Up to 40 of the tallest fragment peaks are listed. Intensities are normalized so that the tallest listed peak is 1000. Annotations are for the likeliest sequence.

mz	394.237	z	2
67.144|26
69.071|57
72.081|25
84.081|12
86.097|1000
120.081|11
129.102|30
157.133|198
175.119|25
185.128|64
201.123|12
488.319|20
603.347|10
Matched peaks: 175.12 y1 | 488.32 y4 | 603.35 y5 | 185.13 b2 | 157.13 a2 | 201.12 internal SL | 86.10 L/I immonium
Assignment: IADSLLR
Match confidence: 0.98
Other contenders: none
Modified residues: none
Elemental formula: C34H62N10O11
Matched intensity: 89%
Bonds covered: 3 of 6
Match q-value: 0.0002
From protein: Oxidoreductase (BG04_5160, A0A0B6APE4)
Residues: 304-310
Organism: Priestia megaterium
Order not fixed by the main ion series: I1-A2, S4-L6

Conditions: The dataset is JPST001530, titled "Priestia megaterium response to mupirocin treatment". The sample was prepared from Priestia megaterium NBRC 15308 = ATCC 14581. Experimental condition: strain: NBRC 15308 (ATCC 14581). Digestion enzyme: trypsin. MS instrument: Q Exactive.